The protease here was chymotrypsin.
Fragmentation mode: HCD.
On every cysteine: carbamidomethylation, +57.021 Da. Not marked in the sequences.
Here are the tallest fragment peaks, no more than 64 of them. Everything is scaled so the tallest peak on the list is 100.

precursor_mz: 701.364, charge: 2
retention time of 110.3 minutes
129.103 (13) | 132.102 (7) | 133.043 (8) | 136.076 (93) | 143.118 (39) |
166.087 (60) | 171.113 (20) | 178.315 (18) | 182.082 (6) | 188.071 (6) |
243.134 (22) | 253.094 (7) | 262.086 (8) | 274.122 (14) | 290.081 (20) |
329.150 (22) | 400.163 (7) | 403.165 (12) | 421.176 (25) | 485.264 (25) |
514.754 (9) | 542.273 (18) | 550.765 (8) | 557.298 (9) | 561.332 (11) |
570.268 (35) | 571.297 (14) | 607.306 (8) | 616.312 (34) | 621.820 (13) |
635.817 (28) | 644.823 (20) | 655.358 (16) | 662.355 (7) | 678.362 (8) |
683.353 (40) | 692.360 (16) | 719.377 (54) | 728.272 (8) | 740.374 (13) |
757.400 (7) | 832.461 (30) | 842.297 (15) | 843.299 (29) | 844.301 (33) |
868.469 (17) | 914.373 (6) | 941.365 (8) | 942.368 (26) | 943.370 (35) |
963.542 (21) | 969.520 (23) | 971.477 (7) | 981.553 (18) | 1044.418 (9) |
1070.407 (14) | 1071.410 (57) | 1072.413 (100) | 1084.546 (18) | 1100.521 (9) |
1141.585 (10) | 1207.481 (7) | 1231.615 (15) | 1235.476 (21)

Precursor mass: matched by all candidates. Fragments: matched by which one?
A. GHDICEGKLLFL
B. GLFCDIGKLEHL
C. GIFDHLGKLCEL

Choice C, GIFDHLGKLCEL. Count the b and y ions that match: 2 for A, 6 for B and 19 for C.

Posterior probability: 99%
Ions assigned:
ion	m/z
y1	132.102
immonium C(cam)	133.043
a2	143.118
b2	171.113
y2-H2O	243.134
int. DH	253.094
int. CE-CO	262.086
int. LC	274.122
int. CE	290.081
int. FDH	400.163
y3-H2O	403.165
y3	421.176
y8++	485.264
a5	542.273
b5	570.268
b10++	571.297
y10-H2O++	607.306
y10++	616.312
b11++	635.817
a6	655.358
y5	662.355
b6	683.353
precursor-H2O++	692.360
y6	719.377
b7	740.374
y7	832.461
b8	868.469
b9-H2O	963.542
y8	969.520
b9	981.553
y9	1084.546
b10	1141.585
y10	1231.615